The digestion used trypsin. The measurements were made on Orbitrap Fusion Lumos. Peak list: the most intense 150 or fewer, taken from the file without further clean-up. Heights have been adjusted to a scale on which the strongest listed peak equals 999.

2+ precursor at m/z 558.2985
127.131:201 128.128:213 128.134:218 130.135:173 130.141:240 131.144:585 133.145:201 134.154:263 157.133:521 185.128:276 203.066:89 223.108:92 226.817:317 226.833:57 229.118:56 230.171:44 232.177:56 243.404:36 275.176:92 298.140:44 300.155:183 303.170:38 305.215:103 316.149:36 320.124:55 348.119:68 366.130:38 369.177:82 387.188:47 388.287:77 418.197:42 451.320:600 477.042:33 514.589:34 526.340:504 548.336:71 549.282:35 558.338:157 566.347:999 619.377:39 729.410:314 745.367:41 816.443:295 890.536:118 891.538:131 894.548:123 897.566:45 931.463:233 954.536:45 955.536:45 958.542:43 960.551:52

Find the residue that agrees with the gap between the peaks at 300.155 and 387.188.
They sit 87.033 apart, and that matches serine (S) (residue mass 87.032).

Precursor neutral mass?
Evaluating 2 × (m/z − 1.00728) gives 1114.582 Da.

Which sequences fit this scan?
ALDSYDK(tmtpro)
Confidence: 98%

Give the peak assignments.
y2: 566.347
y1: 451.320
reporter: 131.144
a2: 157.133
y3: 729.410
y4: 816.443
b2: 185.128
reporter: 134.154
reporter: 130.141
y5: 931.463
reporter: 128.134
reporter: 128.128
reporter: 133.145
reporter: 127.131
b3: 300.155
reporter: 130.135
whole tag: 305.215
internal DS: 203.066
b4-18: 369.177
y2-18: 548.336
internal DSY-18: 348.119
internal LD: 229.118
b4: 387.188
internal LDS-18: 298.140
internal DSY: 366.130
internal LDS: 316.149